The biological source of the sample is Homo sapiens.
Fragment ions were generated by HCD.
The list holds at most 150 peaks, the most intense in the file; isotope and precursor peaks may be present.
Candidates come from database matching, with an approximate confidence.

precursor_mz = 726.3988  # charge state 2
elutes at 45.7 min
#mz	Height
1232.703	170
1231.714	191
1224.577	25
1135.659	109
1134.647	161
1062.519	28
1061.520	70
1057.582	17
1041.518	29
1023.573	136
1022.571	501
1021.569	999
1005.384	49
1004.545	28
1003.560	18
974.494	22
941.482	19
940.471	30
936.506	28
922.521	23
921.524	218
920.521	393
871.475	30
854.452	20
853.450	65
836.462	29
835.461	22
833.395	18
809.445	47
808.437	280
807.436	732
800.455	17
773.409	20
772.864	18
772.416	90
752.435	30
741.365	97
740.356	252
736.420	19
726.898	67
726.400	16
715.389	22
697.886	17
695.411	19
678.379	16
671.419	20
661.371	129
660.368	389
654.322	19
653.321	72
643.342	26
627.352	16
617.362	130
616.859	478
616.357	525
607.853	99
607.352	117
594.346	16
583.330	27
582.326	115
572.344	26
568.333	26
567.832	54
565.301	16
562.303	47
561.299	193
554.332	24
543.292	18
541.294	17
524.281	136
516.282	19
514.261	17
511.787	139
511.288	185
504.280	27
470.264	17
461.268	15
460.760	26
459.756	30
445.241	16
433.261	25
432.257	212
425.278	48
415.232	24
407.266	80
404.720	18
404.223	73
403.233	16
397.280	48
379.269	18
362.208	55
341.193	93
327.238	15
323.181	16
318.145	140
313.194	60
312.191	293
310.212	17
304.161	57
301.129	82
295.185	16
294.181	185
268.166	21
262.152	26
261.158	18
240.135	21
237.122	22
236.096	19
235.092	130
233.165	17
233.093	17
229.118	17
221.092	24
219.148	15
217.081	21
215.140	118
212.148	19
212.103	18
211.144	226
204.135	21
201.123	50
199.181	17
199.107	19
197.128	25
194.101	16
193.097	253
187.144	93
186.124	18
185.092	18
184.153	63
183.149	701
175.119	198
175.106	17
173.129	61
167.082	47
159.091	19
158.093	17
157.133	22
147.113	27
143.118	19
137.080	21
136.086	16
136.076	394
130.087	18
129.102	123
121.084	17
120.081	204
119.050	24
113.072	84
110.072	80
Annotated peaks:
y1 +R	175.12
y2 +E	304.16
y3 +K	432.26
y4 +E	561.30
y5 +V	660.37
y6 +F	807.44
y6++	404.22
y7 +L	920.52
y8 +T	1021.57
y8++	511.29
y9 +I	1134.65
y9++	567.83
y10 +P	1231.71
y10++	616.36
y11++ +Y	697.89
b2 +GY	221.09
b3 +P	318.15
y1-NH3	158.09
y3-NH3	415.23
y4-H2O	543.29
y5-NH3	643.34
y8-H2O	1003.56
y8-NH3	1004.55
y10-H2O++	607.35
b5-H2O	514.26
b6-H2O	627.35
a2	193.10
precursor++	726.40
internal-PI-CO	183.15
internal-IT-CO	187.14
internal-IT-H2O	197.13
internal-VE-CO	201.12
internal-PI	211.14
internal-IT	215.14
internal-VE	229.12
internal-LF-CO	233.17
internal-LF	261.16
internal-PIT-H2O	294.18
internal-PIT	312.19
internal-TLF	362.21
internal-PITL	425.28
internal-FVEK	504.28
internal-PITLF	572.34
imm. F	120.08
imm. Y	136.08
imm. F iso1	121.08
imm. Y iso1	137.08
internal-PI-CO iso1	184.15
a2 iso1	194.10
internal-PI iso1	212.15
internal-PIT-H2O iso1	295.19
internal-PIT iso1	313.19
y3 iso1	433.26
y8++ iso1	511.79
y4 iso1	562.30
y9++ iso1	568.33
y10-H2O++ iso1	607.85
y10++ iso1	616.86
y10++ iso2	617.36
y5 iso1	661.37
y6 iso1	808.44
y6 iso2	809.45
y7 iso1	921.52
y7 iso2	922.52
y8 iso1	1022.57
y8 iso2	1023.57
y9 iso1	1135.66
Leading candidate: GYPITLFVEKER
Conf.: almost certain, 99%
Mass error: +0.7 ppm | Share of listed intensity explained: 76% | Bond coverage: 11 of 11 | Species: Homo sapiens | Order taken from the database: none